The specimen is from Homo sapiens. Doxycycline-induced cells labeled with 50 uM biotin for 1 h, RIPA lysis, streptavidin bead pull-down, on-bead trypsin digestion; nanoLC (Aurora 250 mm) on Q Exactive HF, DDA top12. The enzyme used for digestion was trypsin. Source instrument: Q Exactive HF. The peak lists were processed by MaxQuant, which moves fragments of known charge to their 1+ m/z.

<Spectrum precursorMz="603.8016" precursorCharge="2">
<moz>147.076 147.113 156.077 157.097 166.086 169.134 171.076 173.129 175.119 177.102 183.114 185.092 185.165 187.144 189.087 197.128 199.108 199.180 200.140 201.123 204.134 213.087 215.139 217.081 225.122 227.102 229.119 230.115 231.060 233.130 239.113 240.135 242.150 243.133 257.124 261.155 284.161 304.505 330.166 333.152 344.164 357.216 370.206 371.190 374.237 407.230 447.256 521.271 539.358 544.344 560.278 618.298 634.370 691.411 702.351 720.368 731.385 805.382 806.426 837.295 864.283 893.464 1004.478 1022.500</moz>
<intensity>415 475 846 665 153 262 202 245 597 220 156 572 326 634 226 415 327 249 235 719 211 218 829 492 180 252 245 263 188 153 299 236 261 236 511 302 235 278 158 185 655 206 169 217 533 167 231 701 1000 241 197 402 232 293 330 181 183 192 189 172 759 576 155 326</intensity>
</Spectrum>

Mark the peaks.
y1 at 147.113, a2 at 157.097, b2 at 185.092, y3-NH3 at 357.216, y3 at 374.237, y5 at 544.344, y10++ at 560.278, y6 at 691.411, y7 at 806.426, y8 at 893.464, y9 at 1022.500

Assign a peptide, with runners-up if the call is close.
SPESDFGINLK
Match probability: 0.99

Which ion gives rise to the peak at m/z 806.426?
What appears at m/z 806.426 is y7, namely the last 7 residues (DFGINLK), charge 1+.

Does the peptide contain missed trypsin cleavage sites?
No site was missed.